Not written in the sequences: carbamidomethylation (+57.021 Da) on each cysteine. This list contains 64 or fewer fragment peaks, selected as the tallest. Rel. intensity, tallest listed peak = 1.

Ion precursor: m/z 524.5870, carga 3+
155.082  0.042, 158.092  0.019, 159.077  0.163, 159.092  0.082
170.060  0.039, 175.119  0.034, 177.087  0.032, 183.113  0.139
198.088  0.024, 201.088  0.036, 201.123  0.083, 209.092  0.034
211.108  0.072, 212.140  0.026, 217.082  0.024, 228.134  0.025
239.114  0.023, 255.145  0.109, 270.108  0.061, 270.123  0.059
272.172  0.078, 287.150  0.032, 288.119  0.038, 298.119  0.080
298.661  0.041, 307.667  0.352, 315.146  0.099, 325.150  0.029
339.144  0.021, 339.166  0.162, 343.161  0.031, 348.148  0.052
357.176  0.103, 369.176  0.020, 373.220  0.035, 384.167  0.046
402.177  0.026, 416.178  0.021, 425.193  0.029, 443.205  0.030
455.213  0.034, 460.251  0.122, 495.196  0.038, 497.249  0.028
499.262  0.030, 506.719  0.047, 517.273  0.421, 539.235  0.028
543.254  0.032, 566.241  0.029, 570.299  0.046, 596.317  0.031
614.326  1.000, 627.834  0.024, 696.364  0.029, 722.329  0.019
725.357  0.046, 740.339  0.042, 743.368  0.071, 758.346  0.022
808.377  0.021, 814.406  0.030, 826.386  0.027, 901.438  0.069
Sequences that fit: {"EVQWQSAEPGSTPR": 0.99}
Molecular formula: C67H102N20O24
Error: +1.0 ppm
Share of listed intensity explained: 79%
Cleavages seen: 11 of 13
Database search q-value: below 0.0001
Protein: Granulocyte-macrophage colony-stimulating factor receptor subunit alpha (Csf2ra, Q00941)
Protein's organism: Mus musculus
Observed mass: 1570.739 Da
Stretches of unproven order: E1-Q3
Fragment matches:
155.082  0.042 (internal PG), 158.092  0.019 (y1-NH3+), 159.077  0.163 (internal SA), 159.092  0.082 (imm. W)
170.060  0.039 (none), 175.119  0.034 (y1+), 177.087  0.032 (none), 183.113  0.139 (none)
198.088  0.024 (none), 201.088  0.036 (internal AE), 201.123  0.083 (a2+), 209.092  0.034 (none)
211.108  0.072 (b2-H2O+), 212.140  0.026 (none), 217.082  0.024 (none), 228.134  0.025 (internal VQ)
239.114  0.023 (none), 255.145  0.109 (y2-NH3+), 270.108  0.061 (internal SAE-H2O), 270.123  0.059 (none)
272.172  0.078 (y2+), 287.150  0.032 (internal QW-CO), 288.119  0.038 (internal SAE), 298.119  0.080 (none)
298.661  0.041 (y6-H2O++), 307.667  0.352 (y6++), 315.146  0.099 (internal QW), 325.150  0.029 (none)
339.144  0.021 (none), 339.166  0.162 (b3-H2O+), 343.161  0.031 (internal PGST), 348.148  0.052 (none)
357.176  0.103 (b3+), 369.176  0.020 (none), 373.220  0.035 (y3+), 384.167  0.046 (internal WQS-H2O)
402.177  0.026 (internal WQS), 416.178  0.021 (internal QSAE), 425.193  0.029 (none), 443.205  0.030 (internal QWQ)
455.213  0.034 (none), 460.251  0.122 (y4+), 495.196  0.038 (none), 497.249  0.028 (none)
499.262  0.030 (y5-H2O+), 506.719  0.047 (none), 517.273  0.421 (y5+), 539.235  0.028 (none)
543.254  0.032 (b4+), 566.241  0.029 (none), 570.299  0.046 (none), 596.317  0.031 (y6-H2O+)
614.326  1.000 (y6+), 627.834  0.024 (none), 696.364  0.029 (none), 722.329  0.019 (none)
725.357  0.046 (y7-H2O+), 740.339  0.042 (b6-H2O+), 743.368  0.071 (y7+), 758.346  0.022 (b6+)
808.377  0.021 (none), 814.406  0.030 (y8+), 826.386  0.027 (none), 901.438  0.069 (y9+)

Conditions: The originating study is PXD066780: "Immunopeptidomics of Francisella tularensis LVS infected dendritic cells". No digest: the peptides were measured without adding a protease. The instrument was Q Exactive.